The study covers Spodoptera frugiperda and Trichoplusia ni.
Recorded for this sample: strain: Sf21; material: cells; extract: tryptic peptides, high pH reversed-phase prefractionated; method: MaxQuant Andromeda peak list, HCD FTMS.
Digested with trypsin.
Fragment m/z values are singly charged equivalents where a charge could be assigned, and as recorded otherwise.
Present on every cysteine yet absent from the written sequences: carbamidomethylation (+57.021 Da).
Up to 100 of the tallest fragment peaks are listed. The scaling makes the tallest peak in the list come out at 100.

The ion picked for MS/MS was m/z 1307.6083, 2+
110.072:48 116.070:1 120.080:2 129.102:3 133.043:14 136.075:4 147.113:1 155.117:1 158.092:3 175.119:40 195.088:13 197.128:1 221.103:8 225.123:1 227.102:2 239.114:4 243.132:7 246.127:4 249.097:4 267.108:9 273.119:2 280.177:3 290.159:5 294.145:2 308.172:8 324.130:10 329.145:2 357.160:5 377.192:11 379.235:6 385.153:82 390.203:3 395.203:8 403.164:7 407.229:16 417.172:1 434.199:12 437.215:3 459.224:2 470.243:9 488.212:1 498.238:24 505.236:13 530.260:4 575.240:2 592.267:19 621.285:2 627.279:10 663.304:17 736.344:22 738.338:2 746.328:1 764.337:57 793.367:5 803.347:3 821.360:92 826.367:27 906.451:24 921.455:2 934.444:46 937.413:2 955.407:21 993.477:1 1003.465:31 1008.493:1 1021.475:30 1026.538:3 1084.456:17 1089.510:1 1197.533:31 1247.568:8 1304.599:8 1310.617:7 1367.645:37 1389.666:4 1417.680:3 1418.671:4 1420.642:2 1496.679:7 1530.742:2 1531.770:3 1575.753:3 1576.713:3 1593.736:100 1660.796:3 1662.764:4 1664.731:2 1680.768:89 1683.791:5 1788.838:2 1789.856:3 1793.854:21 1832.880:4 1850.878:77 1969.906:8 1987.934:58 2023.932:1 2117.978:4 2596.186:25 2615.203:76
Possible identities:
#1 [-17.0265]-QLCIEHGISPEGILEEYASAGSDR, 99%
Mods: cyclisation to pyroglutamate on the N-terminus | Bonds covered: 20 of 23 | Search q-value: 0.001 | Observed mass: 2613.202 Da | Residues whose order the peaks leave open: Q1-L2, G21-D23
Fragment ions: 175.119 is y1, 434.199 is y4, 505.236 is y5, 592.267 is y6, 663.304 is y7, 826.367 is y8, 955.407 is y9, 1084.456 is y10, 1197.533 is y11, 1310.617 is y12, 1367.645 is y13, 1496.679 is y14, 1593.736 is y15, 1680.768 is y16, 1793.854 is y17, 1850.878 is y18, 1987.934 is y19, 225.123 is b2, 385.153 is b3, 498.238 is b4, 627.279 is b5, 764.337 is b6, 821.360 is b7, 934.444 is b8, 1021.475 is b9, 1247.568 is b11, 1304.599 is b12, 1417.680 is b13, 1788.838 is b16, 158.092 is y1-NH3, 273.119 is y2-NH3, 417.172 is y4-NH3, 488.212 is y5-NH3, 575.240 is y6-NH3, 1576.713 is y15-NH3, 1662.764 is y16-H2O, 1969.906 is y19-H2O, 746.328 is b6-H2O, 803.347 is b7-H2O, 1003.465 is b9-H2O, 197.128 is a2, 357.160 is a3, 470.243 is a4, 736.344 is a6, 793.367 is a7, 906.451 is a8, 993.477 is a9, 195.088 is internal HG, 227.102 is internal PE, 239.114 is internal EH-CO, 243.132 is internal IE, 249.097 is internal EH-H2O, 267.108 is internal EH, 308.172 is internal HGI, 324.130 is internal EHG, 395.203 is internal HGIS, 403.164 is internal CIE, 437.215 is internal IEHG, 110.072 is Imm-H, 133.043 is Imm-C(cam), 136.075 is Imm-Y, 1418.671 is b13 M+1, 1789.856 is b16 M+1